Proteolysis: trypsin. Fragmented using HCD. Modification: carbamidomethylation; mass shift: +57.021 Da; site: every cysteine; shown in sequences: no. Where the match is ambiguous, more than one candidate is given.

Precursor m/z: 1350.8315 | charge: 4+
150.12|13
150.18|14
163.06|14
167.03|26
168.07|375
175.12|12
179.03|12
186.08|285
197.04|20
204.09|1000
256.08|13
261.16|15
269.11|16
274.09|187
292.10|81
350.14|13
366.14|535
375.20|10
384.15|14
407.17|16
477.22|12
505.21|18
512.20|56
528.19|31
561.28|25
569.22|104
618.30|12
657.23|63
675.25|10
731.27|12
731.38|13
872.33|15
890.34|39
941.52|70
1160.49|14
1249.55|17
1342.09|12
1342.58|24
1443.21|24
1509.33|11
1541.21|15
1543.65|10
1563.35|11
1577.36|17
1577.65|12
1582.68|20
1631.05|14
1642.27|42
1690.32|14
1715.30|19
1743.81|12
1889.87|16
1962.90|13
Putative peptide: MHYDQSQPPYYNVTAMNVPIAVWNGGK, glycosylated (about 2320 Da of glycan, composition uncertain)
Reliability: 90%
Measured neutral mass: 5399.297 Da
Ions assigned: y3 +GGK at 261.16 | y4 +N at 375.20 | y5 +W at 561.28 | y7 +AV at 731.38 | y9 +PI at 941.52 | b2 +MH at 269.11 | b5 +YDQ at 675.25 | b7 +SQ at 890.34 | b7-H2O at 872.33 | oxonium HexNAc-2H2O at 168.07 | oxonium HexNAc-H2O at 186.08 | oxonium HexNAc at 204.09 | oxonium NeuAc-H2O at 274.09 | oxonium NeuAc at 292.10 | oxonium HexHexNAc at 366.14 | oxonium Hex2HexNAc at 528.19 | oxonium HexHexNAcNeuAc at 657.23 | Y1++ at 1642.27 | Y2++ at 1743.81